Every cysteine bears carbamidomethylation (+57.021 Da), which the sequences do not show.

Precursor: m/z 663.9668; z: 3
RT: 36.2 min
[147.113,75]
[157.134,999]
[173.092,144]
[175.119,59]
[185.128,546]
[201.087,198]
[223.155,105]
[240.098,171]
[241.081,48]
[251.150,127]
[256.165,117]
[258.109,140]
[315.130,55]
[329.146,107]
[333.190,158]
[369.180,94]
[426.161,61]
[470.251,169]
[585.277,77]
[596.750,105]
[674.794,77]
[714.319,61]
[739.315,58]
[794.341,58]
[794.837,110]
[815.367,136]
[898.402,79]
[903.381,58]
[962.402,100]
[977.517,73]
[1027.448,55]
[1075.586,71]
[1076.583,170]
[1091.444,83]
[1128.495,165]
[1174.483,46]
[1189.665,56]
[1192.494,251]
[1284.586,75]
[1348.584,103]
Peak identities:
y1: 147.11
y2: 333.19
y3: 470.25
y4: 585.28
y5: 714.32
y6: 815.37
y7: 962.40
y8: 1091.44
y9: 1192.49
y9(2+): 596.75
y11: 1348.58
y11(2+): 674.79
y12(2+): 739.32
y15(2+): 903.38
b2: 185.13
b3: 256.17
y7-64: 898.40
y8-64: 1027.45
y9-64: 1128.50
y9-18: 1174.48
y11-64: 1284.59
y13-18(2+): 794.34
y13-17(2+): 794.84
a2: 157.13
AE-28 internal: 173.09
AE internal: 201.09
EQ-18 internal: 240.10
EQ internal: 258.11
QEG internal: 315.13
AEQ internal: 329.15
Possible peptides: {"ALAEQEGVTEM[+15.9949]TEDHWK": "99%"}
Chemical formula: C84H128N22O32S | Precursor mass error: -0.0 ppm | Bond coverage: 13 of 16 | Protein match: DsrC-like protein (Moth_1632, Q2RI05) | Taxon: Moorella thermoacetica | Observed mass: 1988.879 Da

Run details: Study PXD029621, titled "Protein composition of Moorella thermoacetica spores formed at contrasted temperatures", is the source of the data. The sample was prepared from Moorella thermoacetica ATCC 39073. The sample: strain: ATCC 39073; material: spores; treatment: sporulation at 55 °C; medium: meat liver agar; extract: total spore protein extract. The peptides come from proteins digested with trypsin. Instrument: Exactive Plus, HCD.